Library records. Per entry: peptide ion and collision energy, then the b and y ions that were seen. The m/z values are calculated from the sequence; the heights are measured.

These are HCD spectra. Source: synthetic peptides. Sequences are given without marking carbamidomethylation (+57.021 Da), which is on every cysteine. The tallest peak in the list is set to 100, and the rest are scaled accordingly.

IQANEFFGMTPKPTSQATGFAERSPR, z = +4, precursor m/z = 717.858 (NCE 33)
175.119 7 y1
242.150 58 b2
258.156 6 y4++
313.187 11 b3
502.255 2 y14+++
515.305 3 y4
544.953 3 y15+++
577.304 5 y16+++
610.987 7 y17+++
653.829 5 y12++
673.674 27 y19+++
704.352 5 y13++
722.697 27 y20+++
752.879 60 y14++
771.720 29 y21+++
814.734 13 y22+++
816.926 7 y15++
852.748 20 y23+++
865.453 100 y16++
876.427 56 y24+++
907.431 7 b8
915.977 35 y17++
981.497 13 y18++
1010.007 56 y19++
1083.542 39 y20++
1157.076 10 y21++
1221.597 4 y22++

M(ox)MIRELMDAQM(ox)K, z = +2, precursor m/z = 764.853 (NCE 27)
147.113 22 y1
294.148 50 y2
392.167 10 b3
493.244 97 y4
518.735 17 b8++
691.800 14 b11++
790.395 16 b6
921.435 25 b7
1036.462 100 b8
1107.500 36 b9
1235.558 57 b10

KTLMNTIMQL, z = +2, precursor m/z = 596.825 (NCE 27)
132.102 21 y1
260.160 32 y2
391.201 12 y3
401.728 10 b7++
689.365 35 b6
802.449 100 b7
933.490 73 b8
1061.548 25 b9

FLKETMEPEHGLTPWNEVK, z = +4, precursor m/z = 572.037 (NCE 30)
147.113 74 y1
246.181 37 y2
261.160 43 b2
375.224 13 y3
386.703 100 y6++
440.218 24 b7++
489.267 74 y4
493.769 13 y8++
505.250 19 b13+++
590.809 35 y10++
619.345 23 b5
650.306 28 b11++
675.346 63 y5
675.663 25 y17+++
703.857 87 y12++
706.848 37 b12++
713.679 12 b18+++
750.385 30 b6
757.371 70 b13++
772.399 95 y6
873.446 17 y7
884.422 26 y15++
1043.552 18 y9

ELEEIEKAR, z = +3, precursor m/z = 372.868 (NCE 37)
175.119 52 y1
187.629 3 y3++
246.156 56 y2
252.150 3 y4++
308.692 11 y5++
372.177 2 b3
373.214 2 y6++
374.251 77 y3
437.735 1 y7++
503.294 100 y4
616.378 33 y5
745.420 7 y6
874.463 2 y7

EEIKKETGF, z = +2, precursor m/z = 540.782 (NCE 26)
166.086 31 y1
223.108 31 y2
259.092 83 b2
324.155 18 y3
355.198 6 y6++
372.177 12 b3
411.740 100 y7++
429.732 3 b7++
453.198 4 y4
458.243 38 b8++
476.261 44 y8++
500.271 3 b4
581.293 54 y5
628.366 6 b5
709.388 83 y6
757.409 14 b6
822.472 92 y7
858.457 13 b7
915.478 13 b8
951.515 3 y8

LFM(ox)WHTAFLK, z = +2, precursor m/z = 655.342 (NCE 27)
147.113 43 y1
260.197 21 y2
261.160 35 b2
407.265 13 y3
408.195 38 b3
451.748 4 y7++
478.302 7 y4
525.266 100 y8++
579.350 32 y5
598.800 89 y9++
716.409 47 y6
731.333 8 b5
832.381 6 b6
902.488 76 y7
903.418 22 b7
1049.524 56 y8
1050.487 44 b8
1163.571 32 b9